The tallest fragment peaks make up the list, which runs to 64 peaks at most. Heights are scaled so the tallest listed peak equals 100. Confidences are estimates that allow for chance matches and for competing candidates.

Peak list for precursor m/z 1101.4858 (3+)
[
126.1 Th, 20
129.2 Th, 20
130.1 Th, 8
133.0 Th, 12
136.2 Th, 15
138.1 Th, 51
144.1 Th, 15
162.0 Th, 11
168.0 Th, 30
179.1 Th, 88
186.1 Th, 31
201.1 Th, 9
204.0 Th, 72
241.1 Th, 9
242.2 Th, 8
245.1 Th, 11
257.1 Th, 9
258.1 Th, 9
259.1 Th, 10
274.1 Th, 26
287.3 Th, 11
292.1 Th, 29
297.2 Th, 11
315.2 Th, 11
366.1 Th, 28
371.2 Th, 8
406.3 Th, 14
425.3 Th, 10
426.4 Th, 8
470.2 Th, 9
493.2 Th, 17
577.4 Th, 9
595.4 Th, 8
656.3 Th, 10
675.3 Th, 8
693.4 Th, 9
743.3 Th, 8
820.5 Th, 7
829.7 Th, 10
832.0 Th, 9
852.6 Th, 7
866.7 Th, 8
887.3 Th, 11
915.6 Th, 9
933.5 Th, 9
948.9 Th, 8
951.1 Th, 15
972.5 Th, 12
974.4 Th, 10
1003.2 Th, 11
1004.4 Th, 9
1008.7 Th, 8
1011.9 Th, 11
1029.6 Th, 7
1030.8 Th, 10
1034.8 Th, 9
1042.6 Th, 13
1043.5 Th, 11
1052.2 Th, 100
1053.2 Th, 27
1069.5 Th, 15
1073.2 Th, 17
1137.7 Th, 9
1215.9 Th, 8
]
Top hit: KKS[Phospho]PATPQAKPDGVTATAADEEEDEYSGGLC[Carbamidomethyl]
Probability correct: 80%
Also possible: KKSPAT[Phospho]PQAKPDGVTATAADEEEDEYSGGLC[Carbamidomethyl] (20%)
Localization is not certain.
Source protein: Gamma-soluble NSF attachment protein (NAPG, Q99747) | Observed mass: 3301.436 Da
Identified fragments for the leading candidate: b2(2+) (129.2), imm. Y (136.2), y1 (179.1), b2 (257.1), y2-H2O (274.1), y2 (292.1), y4 or b3-H2O (406.3), y5 (493.2), b6-H3PO4 (595.4), y6 (656.3), b6-H2O (675.3), b6 (693.4), b14(2+) (743.3), b16(2+) (829.7), b18-H3PO4(2+) (866.7), b18(2+) (915.6), b19(2+) (951.1), b9-NH3 (972.5), b20(2+) (1008.7), y9 (1029.6), b21(2+) (1073.2), b22(2+) (1137.7)

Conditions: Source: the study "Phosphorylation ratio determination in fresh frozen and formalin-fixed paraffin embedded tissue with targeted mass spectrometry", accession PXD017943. The sample was prepared from Homo sapiens. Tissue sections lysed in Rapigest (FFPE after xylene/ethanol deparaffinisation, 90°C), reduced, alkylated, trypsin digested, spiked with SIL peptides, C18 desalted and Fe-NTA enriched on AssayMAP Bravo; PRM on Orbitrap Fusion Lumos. Sample details: material: fresh frozen brain tissue; clinical group: normal brain. Instrument = Orbitrap Fusion Lumos. Low-resolution MS/MS; allow 0.5 m/z on fragment masses.